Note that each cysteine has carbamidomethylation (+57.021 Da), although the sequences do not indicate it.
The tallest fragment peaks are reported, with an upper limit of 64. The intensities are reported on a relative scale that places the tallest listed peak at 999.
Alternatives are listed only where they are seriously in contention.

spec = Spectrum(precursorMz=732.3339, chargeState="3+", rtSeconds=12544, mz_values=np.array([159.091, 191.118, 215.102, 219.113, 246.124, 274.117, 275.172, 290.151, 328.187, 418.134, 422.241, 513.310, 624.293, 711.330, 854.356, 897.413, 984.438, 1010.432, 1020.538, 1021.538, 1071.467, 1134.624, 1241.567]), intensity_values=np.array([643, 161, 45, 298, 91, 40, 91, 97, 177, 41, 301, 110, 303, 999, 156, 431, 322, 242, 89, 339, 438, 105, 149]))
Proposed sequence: FAAFCQEVGLSSWSSDFGAK at M+1
Confidence: 85%
Not ruled out: FAAFCEEVGLSSWSSDFGAK, 5%
The evidence is split between these peptides.
Theoretical neutral mass: 2192.9837 Da; Explained intensity: 84%; Backbone bonds with an ion: 12 of 19; Stretches of unproven order: F1-A2, F4-E7, S15-D16, G18-K20
Fragment assignments for the leading candidate: 159.091 imm(W) | 191.118 a2 | 219.113 b2 | 246.124 SW-CO internal | 274.117 SW internal | 275.172 y3 | 290.151 b3 | 422.241 y4 | 624.293 y6 | 711.330 y7 | 854.356 b7 | 897.413 y8 | 984.438 y9 | 1010.432 b9 | 1071.467 y10 | 1241.567 y12

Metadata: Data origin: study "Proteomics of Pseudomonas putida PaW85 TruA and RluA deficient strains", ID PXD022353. The biological source of the sample is Pseudomonas putida KT2440. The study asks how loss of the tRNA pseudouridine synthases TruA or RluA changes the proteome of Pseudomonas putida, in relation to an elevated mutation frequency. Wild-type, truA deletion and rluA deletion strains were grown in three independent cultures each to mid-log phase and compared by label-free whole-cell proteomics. Recorded for this sample: strain: PaW85 (KT2440 isogenic); material: whole cells; genotype: rluA deletion; medium: M9 glucose + casamino acids; time: mid-log phase. The protease here was trypsin. The data come from LTQ Orbitrap XL.